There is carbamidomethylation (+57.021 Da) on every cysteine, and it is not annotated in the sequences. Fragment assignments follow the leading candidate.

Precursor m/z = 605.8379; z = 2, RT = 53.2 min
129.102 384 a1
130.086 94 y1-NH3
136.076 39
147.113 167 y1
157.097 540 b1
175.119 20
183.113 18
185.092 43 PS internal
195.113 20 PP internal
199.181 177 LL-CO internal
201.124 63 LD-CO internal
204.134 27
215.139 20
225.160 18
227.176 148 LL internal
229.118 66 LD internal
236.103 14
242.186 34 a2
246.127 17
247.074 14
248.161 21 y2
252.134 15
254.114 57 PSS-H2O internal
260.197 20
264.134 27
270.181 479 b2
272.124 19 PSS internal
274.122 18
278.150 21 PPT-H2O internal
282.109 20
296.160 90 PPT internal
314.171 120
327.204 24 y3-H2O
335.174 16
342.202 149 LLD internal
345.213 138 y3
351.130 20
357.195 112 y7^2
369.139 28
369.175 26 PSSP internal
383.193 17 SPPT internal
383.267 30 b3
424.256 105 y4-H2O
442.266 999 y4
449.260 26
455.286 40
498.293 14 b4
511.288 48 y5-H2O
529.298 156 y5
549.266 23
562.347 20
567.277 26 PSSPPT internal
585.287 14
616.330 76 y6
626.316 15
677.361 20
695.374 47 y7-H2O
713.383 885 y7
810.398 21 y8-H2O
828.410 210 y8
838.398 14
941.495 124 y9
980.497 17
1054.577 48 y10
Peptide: [+43.0058]-LLLDPSSPPTK
ID confidence: 99%
PTMs: carbamylation on the N-terminus
Chemical formula: C54H91N13O18
Precursor error: +0.6 ppm
Bonds covered: 10 of 10
Taxon: Homo sapiens
Observed mass: 1209.661 Da

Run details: Species of origin: Homo sapiens. Proteins were cut into peptides with trypsin. Fragmentation method: HCD.